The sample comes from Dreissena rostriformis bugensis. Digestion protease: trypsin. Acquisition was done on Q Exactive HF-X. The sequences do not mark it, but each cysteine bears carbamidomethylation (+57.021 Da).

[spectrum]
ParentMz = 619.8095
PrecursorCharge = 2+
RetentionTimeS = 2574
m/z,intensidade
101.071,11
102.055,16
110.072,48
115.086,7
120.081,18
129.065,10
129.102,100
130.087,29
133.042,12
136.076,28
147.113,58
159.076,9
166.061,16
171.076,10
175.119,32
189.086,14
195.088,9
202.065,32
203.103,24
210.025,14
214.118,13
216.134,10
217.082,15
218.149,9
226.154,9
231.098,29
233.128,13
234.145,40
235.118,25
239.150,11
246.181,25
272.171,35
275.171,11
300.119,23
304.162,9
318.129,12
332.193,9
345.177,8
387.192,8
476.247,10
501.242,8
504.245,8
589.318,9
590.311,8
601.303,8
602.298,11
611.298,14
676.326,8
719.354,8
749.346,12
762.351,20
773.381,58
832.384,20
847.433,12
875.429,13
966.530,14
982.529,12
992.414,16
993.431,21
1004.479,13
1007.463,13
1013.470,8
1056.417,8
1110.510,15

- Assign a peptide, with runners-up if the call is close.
  * KPYEMSAADVK: confident, 99%

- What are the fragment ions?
  y1+ at 147.113, y2+ at 246.181, y6+ at 590.311, y10+ at 1110.510, b2+ at 226.154, b9+ at 993.431, y1-H2O+ at 129.102, y1-NH3+ at 130.087, y8-H2O+ at 832.384, prec-NH3++ at 611.298, imm E at 102.055, imm Y at 136.076
Looks chimeric with: TESFPAEGSNAK, 2+, precursor 619.29. Ions: y2+ at 218.149, b2+ at 231.098, b3+ at 318.129, y3+ at 332.193, y5+ at 476.247, y7+ at 676.326, y8+ at 773.381